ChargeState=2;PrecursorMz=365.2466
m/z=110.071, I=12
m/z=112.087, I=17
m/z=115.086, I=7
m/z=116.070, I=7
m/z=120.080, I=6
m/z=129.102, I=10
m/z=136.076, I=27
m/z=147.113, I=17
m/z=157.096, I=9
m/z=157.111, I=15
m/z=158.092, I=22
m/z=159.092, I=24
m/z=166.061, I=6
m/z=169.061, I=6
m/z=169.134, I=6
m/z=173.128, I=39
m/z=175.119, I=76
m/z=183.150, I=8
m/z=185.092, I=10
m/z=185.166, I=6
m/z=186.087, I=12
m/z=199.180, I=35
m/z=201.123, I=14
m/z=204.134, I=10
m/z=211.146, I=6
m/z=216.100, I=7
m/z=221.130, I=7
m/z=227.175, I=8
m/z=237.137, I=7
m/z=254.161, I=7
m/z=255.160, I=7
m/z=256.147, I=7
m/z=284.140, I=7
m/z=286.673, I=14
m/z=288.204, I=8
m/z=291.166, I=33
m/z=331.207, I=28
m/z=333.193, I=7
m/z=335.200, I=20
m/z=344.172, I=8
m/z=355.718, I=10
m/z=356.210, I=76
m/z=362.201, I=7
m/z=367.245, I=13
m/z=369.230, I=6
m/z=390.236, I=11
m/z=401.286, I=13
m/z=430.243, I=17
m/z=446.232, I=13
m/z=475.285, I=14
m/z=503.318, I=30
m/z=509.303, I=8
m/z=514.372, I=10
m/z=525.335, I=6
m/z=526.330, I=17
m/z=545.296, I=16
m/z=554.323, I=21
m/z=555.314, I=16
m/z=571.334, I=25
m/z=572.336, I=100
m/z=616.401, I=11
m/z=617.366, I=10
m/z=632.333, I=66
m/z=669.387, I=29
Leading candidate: LILVSGK
Estimated confidence: 90%
Other contenders: nothing close
Mods: none
Formula: C34H64N8O9
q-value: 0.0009
From protein: Ubiquitin-like protein 3 (UBL3, Q2TA46)
Residues: 14-20
Residues the ladder does not order: none
Peaks accounted for: 147.11 = y1 | 204.13 = y2 | 291.17 = y3 | 390.24 = y4 | 503.32 = y5 | 616.40 = y6 | 227.18 = b2 | 129.10 = y1-H2O | 199.18 = a2

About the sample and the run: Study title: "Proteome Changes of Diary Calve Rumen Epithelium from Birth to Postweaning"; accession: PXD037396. The sample analysed here came from Bos taurus. Sample details: strain: Holstein; material: rumen epithelium. Peptides were generated by digestion with trypsin. For these measurements the instrument was Q Exactive HF and fragmentation was done by HCD.